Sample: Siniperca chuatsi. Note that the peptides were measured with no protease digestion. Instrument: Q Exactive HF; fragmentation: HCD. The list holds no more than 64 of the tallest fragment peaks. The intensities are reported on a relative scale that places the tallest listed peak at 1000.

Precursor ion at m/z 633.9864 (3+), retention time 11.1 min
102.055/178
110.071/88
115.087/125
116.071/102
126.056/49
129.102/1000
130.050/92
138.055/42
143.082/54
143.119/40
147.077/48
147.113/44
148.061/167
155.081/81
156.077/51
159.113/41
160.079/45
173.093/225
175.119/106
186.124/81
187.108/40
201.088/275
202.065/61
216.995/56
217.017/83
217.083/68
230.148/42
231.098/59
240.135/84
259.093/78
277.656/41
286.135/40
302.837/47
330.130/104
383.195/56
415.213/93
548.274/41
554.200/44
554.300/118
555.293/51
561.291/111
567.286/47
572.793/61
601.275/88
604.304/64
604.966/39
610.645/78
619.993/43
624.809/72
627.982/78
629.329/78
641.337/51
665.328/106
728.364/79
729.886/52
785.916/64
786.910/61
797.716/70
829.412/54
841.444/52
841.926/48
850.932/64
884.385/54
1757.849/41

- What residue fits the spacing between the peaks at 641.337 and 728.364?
  Between the peaks lies a gap of 87.027, matching serine (S), for which the residue mass is 87.032.

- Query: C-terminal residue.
  Arginine [R].

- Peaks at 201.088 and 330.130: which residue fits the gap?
  A residue mass of 129.043, that of glutamate (E), matches the observed gap of 129.042.

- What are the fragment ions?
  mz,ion
175.119,y1
554.300,y4
277.656,y4++
641.337,y5
728.364,y6
829.412,y7
415.213,y7++
601.275,y10++
665.328,y11++
785.916,y13++
201.088,b2
330.130,b3
841.926,y14-NH3++
173.093,a2
627.982,prec-H2O+++
102.055,immonium E
110.071,immonium H

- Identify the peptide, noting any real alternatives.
  - AEELKKEQDTSSHLER (firm)

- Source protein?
  Fast skeletal muscle myosin heavy chain isoform 2 (G0YU49), residues 1769 to 1784; the same sequence is also encoded elsewhere (other genes: 3).

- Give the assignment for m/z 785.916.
  The peak at m/z 785.916 is y13++: the last 13 residues (LKKEQDTSSHLER), charge 2+.